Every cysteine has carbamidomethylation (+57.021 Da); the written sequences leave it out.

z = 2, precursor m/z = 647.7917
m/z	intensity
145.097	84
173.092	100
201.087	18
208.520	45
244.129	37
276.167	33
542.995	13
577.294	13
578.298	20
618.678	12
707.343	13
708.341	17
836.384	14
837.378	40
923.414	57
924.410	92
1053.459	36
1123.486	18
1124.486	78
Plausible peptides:
1) TAAESEEATETR (90%)
Mods: none | Theoretical neutral mass: 1293.5685 Da | Mass error: +0.3 ppm | Explained intensity: 36% | Bond coverage: 4 of 11 | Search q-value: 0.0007 | Taxon: Amycolatopsis mediterranei | Precursor neutral mass: 1293.569 Da | Stretches of unproven order: T1-A2, E4-E7, A8-E10, T11-R12
Fragment annotation: 173.09: b2 | 145.10: a2 | 244.13: b3 | 276.17: y2 | 577.29: y5

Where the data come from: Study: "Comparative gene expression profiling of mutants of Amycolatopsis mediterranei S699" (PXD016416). Taxonomy: Amycolatopsis mediterranei S699. Sample details: material: cells. Digested with trypsin. Instrument: Q Exactive.